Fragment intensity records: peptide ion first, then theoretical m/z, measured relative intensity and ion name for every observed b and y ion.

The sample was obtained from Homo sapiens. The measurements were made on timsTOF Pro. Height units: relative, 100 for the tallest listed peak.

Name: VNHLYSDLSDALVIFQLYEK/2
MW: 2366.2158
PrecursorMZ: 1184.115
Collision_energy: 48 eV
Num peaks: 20
351.1775 61 b3
439.2187 100 y3
464.2616 48 b4
627.3250 43 b5
680.3614 56 y5
714.3569 40 b6
827.4298 92 y6
829.3839 35 b7
940.5139 30 y7
942.4680 42 b8
1029.5000 54 b9
1039.5823 30 y8
1144.5270 25 b10
1152.6664 63 y9
1223.7035 32 y10
1328.6481 8 b12
1338.7303 44 y11
1538.8464 58 y13
1540.8005 48 b14
1687.8690 13 b15

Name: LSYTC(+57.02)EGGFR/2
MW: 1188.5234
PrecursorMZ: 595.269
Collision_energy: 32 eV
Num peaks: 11
201.1234 24 b2
322.1874 43 y2
364.1867 21 b3
379.2088 20 y3
436.2303 56 y4
465.2344 21 b4
565.2729 100 y5
725.3035 100 y6
826.3512 26 y7
989.4146 34 y8
1076.4465 53 y9

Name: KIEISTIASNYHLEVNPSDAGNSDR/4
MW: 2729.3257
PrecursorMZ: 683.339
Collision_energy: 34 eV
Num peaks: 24
411.1729 39 y8²⁺
472.2766 17 b9²⁺
484.3130 33 b4
491.2209 64 y4
548.2423 41 y5
566.2549 53 y11²⁺
619.2794 86 y6
672.3926 82 b6
679.3591 77 b12²⁺
734.3064 100 y7
735.9012 48 b13²⁺
785.4767 25 b7
800.4225 72 b14²⁺
821.3384 53 y8
849.9567 87 b15²⁺
856.5139 18 b8
894.4008 30 y16²⁺
906.9781 87 b16²⁺
918.3912 30 y9
1032.4341 19 y10
1056.5341 28 b19²⁺
1131.5026 31 y11
1220.6521 27 b11
1357.7111 40 b12

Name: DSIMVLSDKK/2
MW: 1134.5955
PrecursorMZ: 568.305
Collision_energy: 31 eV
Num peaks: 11
275.2078 49 y2
316.1503 40 b3
390.2347 31 y3
447.1908 61 b4
477.2667 36 y4
546.2592 32 b5
590.3508 99 y5
659.3433 29 b6
689.4192 97 y6
820.4597 100 y7
933.5438 14 y8

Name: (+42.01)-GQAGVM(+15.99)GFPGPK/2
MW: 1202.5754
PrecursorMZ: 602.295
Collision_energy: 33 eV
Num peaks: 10
244.1656 13 y2
299.1350 15 b3
301.1870 15 y3
356.1565 10 b4
455.2249 18 b5
602.3297 32 y6
659.2817 8 b7
749.3651 100 y7
848.4335 14 y8
905.4550 45 y9

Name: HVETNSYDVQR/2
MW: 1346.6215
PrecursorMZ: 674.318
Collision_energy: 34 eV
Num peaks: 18
237.1346 22 b2
303.1775 7 y2
366.1772 38 b3
402.2459 38 y3
467.2249 24 b4
517.2729 7 y4
581.2678 18 b5
668.2998 6 b6
680.3362 15 y5
767.3682 21 y6
831.3632 8 b7
881.4112 25 y7
946.3901 34 b8
982.4589 49 y8
1045.4585 6 b9
1111.5015 100 y9
1173.5171 16 b10
1210.5698 34 y10

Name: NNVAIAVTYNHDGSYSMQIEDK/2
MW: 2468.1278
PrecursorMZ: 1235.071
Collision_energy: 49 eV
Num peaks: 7
229.0931 70 b2
328.1615 100 b3
512.2827 64 b5
583.3198 63 b6
763.3655 53 y6
783.4359 83 b8
850.3975 74 y7

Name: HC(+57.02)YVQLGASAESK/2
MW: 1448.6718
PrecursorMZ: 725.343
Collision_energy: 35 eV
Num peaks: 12
434.2245 86 y4
521.2566 51 y5
560.2286 94 b4
649.3151 100 y7
688.2872 24 b5
762.3992 79 y8
801.3712 82 b6
858.3927 61 b7
890.4578 68 y9
989.5262 67 y10
1016.4619 66 b9
1152.5895 73 y11

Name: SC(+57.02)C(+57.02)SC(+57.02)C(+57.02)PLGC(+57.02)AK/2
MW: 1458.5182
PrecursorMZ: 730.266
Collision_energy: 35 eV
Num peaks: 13
248.0699 49 b2
408.1006 88 b3
435.2020 60 y4
495.1326 51 b4
548.2861 75 y5
645.3389 43 y6
655.1633 66 b5
805.3695 100 y7
815.1939 55 b6
912.2467 47 b7
965.4001 63 y8
1052.4321 75 y9
1212.4629 43 y10

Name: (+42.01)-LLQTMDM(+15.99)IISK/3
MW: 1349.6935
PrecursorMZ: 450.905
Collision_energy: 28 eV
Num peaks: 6
427.2115 100 y7²⁺
477.7354 65 y8²⁺
498.2922 50 b4
607.3484 85 y5
853.4158 47 y7
954.4634 60 y8